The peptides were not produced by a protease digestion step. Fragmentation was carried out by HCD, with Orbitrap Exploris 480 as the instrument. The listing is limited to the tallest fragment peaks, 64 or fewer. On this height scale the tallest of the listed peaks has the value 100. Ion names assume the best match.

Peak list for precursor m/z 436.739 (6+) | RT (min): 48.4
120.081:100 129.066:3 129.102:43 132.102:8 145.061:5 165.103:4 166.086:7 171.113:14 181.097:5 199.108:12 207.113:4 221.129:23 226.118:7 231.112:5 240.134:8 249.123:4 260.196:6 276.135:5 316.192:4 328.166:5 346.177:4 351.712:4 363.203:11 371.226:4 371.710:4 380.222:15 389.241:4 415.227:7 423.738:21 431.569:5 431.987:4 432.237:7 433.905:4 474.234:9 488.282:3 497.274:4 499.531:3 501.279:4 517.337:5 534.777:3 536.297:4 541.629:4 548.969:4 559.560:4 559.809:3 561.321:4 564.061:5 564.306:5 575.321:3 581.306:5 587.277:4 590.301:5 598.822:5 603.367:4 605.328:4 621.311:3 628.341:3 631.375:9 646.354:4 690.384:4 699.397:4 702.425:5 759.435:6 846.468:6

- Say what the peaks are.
  F immonium (120.081), internal TF-CO (221.129), y8++ (423.738), y7++ (380.222), a2+ (171.113), b2+ (199.108), y5+ (631.375), b4+ (474.234), y1+ (132.102), y8-NH3++ (415.227), y2+ (260.196), y8+ (846.468), y7+ (759.435), internal SG (145.061), internal FQ (276.135), y4+ (517.337), b3-H2O+ (328.166), y11++ (590.301), y6+ (702.425), internal TF-H2O (231.112), b2-H2O+ (181.097), y11-H2O++ (581.306), y3-H2O+ (371.226), y5++ (316.192), y7-NH3++ (371.710), y9++ (497.274), prec-NH3^6 (433.905), b14+++ (541.629), y6++ (351.712), internal TF (249.123), y3+ (389.241), b10++ (605.328), b3+ (346.177), internal GA (129.066), b5+ (621.311)

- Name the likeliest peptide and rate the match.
  PTFQFFKKGQKVGEFSGANKEKL
Confidence: 99%

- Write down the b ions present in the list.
  b2, b3, b4, b5, b10 and b14.

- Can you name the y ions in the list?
  y1, y2, y3, y4, y5, y6, y7, y8, y9 and y11.

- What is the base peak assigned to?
  That peak, m/z 120.081, is F immonium: the immonium ion of phenylalanine.